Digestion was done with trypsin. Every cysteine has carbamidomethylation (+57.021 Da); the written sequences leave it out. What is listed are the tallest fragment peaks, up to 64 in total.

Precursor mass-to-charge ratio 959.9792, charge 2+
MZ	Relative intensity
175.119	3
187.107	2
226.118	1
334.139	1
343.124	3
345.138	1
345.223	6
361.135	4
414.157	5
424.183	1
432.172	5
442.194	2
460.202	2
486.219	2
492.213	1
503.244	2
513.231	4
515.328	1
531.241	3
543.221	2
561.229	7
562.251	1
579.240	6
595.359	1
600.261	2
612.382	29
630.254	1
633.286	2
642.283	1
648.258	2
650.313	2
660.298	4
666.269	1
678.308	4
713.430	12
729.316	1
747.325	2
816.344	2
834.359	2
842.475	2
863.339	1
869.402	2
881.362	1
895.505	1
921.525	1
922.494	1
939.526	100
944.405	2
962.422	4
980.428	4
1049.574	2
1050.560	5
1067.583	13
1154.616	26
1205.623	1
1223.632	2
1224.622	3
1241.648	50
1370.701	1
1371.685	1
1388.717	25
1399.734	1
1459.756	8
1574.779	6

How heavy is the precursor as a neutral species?
A neutral mass of 1917.944 Da follows from (m/z − 1.00728) × 2.

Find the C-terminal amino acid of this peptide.
Arginine, written R.

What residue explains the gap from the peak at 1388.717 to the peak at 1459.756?
The two peaks differ by 71.039; this matches alanine (A), residue mass 71.037.

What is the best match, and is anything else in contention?
* VSGTDAFSSQPETPGIGLR (0.99)

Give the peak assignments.
y1	175.12
y3	345.22
y5	515.33
y6	612.38
y7	713.43
y8	842.48
y9	939.53
y10	1067.58
y11	1154.62
y12	1241.65
y13	1388.72
y14	1459.76
y15	1574.78
b2	187.11
b5	460.20
b6	531.24
b7	678.31
b10	980.43
y6-NH3	595.36
y9-NH3	922.49
y10-H2O	1049.57
y10-NH3	1050.56
y12-H2O	1223.63
y12-NH3	1224.62
y13-H2O	1370.70
y13-NH3	1371.69
b3-H2O	226.12
b5-H2O	442.19
b6-H2O	513.23
b7-H2O	660.30
b8-H2O	747.33
b9-H2O	834.36
b10-H2O	962.42
a6	503.24
a7	650.31
internal-DAF	334.14
internal-GTDA	345.14
internal-SGTD	361.14

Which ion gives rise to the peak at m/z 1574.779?
The peak at m/z 1574.779 belongs to y15, i.e. the last 15 residues (DAFSSQPETPGIGLR), charge 1+.

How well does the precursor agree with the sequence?
Against the calculated m/z of 959.9789, the error is +0.3 ppm.